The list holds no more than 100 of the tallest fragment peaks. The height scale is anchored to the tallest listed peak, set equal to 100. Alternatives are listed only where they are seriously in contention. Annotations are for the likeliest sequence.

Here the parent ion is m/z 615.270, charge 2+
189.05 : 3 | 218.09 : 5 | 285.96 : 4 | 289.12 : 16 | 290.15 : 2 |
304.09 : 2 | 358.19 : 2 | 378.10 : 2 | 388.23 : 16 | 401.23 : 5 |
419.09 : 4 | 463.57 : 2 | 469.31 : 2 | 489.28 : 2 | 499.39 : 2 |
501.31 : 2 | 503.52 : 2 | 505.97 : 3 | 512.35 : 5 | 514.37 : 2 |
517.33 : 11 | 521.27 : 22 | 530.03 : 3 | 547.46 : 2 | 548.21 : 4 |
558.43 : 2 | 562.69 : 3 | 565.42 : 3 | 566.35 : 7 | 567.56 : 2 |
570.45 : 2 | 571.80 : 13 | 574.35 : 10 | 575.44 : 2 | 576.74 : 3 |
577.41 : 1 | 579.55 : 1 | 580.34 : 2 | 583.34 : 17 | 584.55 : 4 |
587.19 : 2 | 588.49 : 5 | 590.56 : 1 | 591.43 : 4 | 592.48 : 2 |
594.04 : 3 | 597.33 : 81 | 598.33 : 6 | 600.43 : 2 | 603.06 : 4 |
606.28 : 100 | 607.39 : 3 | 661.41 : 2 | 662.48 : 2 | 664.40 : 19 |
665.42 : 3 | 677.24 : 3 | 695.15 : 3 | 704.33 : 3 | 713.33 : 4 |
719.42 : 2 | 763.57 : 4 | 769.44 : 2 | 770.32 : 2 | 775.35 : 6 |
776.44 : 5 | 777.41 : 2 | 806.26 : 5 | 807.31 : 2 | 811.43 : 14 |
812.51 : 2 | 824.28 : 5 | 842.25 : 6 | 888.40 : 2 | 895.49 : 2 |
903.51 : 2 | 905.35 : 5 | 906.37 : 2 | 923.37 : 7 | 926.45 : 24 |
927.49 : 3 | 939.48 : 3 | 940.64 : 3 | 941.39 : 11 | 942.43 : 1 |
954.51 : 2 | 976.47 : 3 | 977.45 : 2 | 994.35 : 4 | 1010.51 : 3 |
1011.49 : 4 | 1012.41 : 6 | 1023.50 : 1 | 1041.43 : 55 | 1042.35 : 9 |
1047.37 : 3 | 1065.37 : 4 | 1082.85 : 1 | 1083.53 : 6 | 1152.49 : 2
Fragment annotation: 218.09 -> y2; 289.12 -> y3; 388.23 -> y4; 517.33 -> y5; 664.40 -> y6; 811.43 -> y7; 926.45 -> y8; 1041.43 -> y9; 521.27 -> y9²⁺; 571.80 -> y10²⁺; 189.05 -> b2; 304.09 -> b3; 419.09 -> b4; 713.33 -> b6; 842.25 -> b7; 941.39 -> b8; 1012.41 -> b9; 1083.53 -> b10; 401.23 -> b4-H2O; 548.21 -> b5-H2O; 824.28 -> b7-H2O; 923.37 -> b8-H2O; 994.35 -> b9-H2O; 1065.37 -> b10-H2O; 606.28 -> precursor-H2O²⁺; 665.42 -> y6+i; 812.51 -> y7+i; 927.49 -> y8+i; 942.43 -> b8+i; 1042.35 -> y9+i
Likeliest peptide: STDDM(ox)FEVAAK (confidence 0.99)
Mods: oxidation on M5 | Elemental formula: C51H80N12O21S | Share of listed intensity explained: 57% | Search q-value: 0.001 | Order not fixed by the main ion series: none

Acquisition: The proteins had been digested by trypsin. Spectra from LTQ Orbitrap Velos, fragmentation method CID. Fragment tolerance: 0.5 m/z.